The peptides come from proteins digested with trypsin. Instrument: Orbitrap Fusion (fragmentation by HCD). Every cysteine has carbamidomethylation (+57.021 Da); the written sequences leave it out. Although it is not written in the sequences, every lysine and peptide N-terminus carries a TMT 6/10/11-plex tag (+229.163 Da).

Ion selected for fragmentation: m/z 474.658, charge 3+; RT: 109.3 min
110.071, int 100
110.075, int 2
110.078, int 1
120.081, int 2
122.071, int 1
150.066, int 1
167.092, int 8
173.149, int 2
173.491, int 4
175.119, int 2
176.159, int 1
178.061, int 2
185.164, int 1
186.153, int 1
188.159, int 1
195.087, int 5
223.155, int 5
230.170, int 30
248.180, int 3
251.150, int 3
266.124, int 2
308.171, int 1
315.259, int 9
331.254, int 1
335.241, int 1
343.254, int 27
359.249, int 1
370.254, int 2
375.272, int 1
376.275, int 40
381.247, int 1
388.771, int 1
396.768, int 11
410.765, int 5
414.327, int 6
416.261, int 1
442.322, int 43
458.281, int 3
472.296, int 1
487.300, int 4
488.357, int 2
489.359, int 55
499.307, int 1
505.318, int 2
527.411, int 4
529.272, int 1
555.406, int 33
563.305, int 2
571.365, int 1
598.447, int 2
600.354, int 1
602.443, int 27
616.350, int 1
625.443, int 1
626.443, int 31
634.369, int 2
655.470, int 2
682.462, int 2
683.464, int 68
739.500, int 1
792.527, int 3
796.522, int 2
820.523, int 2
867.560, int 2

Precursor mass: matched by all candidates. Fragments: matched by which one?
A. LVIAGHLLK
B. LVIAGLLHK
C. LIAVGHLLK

It's A: LVIAGHLLK. The counts of b and y ions that match are 14 for A, 10 for B and 11 for C.

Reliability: confident
Matched peaks: 110.071 -> immonium H, 167.092 -> GH-CO internal, 195.087 -> GH internal, 223.155 -> HL-CO internal, 230.170 -> tag ion, 251.150 -> HL internal, 266.124 -> AGH internal, 308.171 -> GHL internal, 315.259 -> a1, 343.254 -> b1, 359.249 -> y1-NH3, 370.254 -> y4++, 376.275 -> y1, 410.765 -> b6++, 414.327 -> a2, 442.322 -> b2, 489.359 -> y2, 527.411 -> a3, 555.406 -> b3, 598.447 -> a4, 602.443 -> y3, 626.443 -> b4, 655.470 -> a5, 683.464 -> b5, 739.500 -> y4, 792.527 -> a6, 796.522 -> y5, 820.523 -> b6, 867.560 -> y6